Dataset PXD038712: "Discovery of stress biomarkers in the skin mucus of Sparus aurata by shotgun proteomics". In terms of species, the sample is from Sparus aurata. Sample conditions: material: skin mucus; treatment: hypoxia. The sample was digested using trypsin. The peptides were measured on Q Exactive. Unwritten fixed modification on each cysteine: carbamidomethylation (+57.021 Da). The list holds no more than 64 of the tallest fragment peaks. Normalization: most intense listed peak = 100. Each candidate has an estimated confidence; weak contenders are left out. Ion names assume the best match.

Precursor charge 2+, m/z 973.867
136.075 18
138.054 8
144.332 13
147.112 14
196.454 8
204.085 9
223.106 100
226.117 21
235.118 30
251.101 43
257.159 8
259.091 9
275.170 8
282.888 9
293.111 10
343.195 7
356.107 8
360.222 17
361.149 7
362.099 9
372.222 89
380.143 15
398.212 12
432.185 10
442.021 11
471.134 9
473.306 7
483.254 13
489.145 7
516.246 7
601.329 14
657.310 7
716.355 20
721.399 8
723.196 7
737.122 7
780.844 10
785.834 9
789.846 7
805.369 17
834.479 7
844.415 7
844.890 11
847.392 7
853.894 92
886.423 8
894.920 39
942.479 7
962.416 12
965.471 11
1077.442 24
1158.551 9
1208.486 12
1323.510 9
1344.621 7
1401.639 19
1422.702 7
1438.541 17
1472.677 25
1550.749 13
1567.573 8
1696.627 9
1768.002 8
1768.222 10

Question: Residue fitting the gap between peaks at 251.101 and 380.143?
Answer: Gap of 129.042 observed, consistent with residue mass 129.043 for glutamate (E).

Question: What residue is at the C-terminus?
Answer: Lysine [K].

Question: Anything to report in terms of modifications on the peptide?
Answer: No modification to report.

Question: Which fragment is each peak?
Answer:
  223.11 a2
  372.22 y3
  251.10 b2
  1077.44 y9
  226.12 int QP
  716.36 y6
  136.08 imm. Y
  1438.54 y12
  380.14 b3
  601.33 y5
  147.11 y1
  483.25 y4-NH3
  1208.49 y10
  962.42 y8
  293.11 int YE
  362.10 int DDM
  1323.51 y11
  1696.63 y14
  259.09 int EE
  275.17 y2
  1567.57 y13
  257.16 y2-H2O
  847.39 y7
  489.15 int EEDD

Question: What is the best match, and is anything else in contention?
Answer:
* SYEEDDMDDMDTQPQK (confidence 99%)
Likely co-fragmented peptide: KLPHAGGEVSLSDMQHNK, charge 2, m/z 974.49; its peaks: y3 398.21, y5 657.31, y10 1158.55, y12 1344.62, y13 1401.64, b14 1422.70, y14 1472.68, b15 1550.75